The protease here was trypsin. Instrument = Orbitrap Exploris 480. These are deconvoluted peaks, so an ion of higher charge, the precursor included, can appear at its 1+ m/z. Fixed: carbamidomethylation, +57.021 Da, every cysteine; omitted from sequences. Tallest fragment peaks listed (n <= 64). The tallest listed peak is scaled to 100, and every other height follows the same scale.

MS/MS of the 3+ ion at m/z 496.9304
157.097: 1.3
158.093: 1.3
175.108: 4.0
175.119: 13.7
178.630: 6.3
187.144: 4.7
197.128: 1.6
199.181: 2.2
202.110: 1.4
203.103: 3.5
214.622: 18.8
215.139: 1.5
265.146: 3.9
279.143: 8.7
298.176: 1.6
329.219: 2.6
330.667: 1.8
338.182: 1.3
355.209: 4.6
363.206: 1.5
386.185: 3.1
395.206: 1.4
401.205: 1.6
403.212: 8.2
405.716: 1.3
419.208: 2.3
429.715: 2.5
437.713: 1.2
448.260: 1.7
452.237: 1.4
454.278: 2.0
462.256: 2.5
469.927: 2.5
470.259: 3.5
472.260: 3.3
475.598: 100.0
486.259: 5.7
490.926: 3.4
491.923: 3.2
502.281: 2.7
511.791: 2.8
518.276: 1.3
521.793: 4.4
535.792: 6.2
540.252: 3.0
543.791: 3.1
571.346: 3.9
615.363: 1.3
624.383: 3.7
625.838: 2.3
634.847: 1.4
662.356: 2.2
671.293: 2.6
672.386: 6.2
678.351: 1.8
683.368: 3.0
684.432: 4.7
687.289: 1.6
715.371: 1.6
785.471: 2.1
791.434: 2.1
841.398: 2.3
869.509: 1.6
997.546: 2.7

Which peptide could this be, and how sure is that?
RRDEM(+15.99)LGLVPMR (confidence 0.98)

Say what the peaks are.
158.09 -> y1-NH3, 175.12 -> y1, 202.11 -> y3²⁺, 214.62 -> b3²⁺, 279.14 -> b4²⁺, 386.19 -> y3-NH3, 403.21 -> y3, 437.71 -> b7²⁺, 475.60 -> precursor-CH4SO³⁺, 490.93 -> precursor-H2O³⁺, 502.28 -> y4, 540.25 -> b4-NH3, 543.79 -> b9²⁺, 615.36 -> y5, 672.39 -> y6, 687.29 -> b5-NH3, 785.47 -> y7, 997.55 -> y9-CH4SO

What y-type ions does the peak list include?
y1, y3, y4, y5, y6 and y7.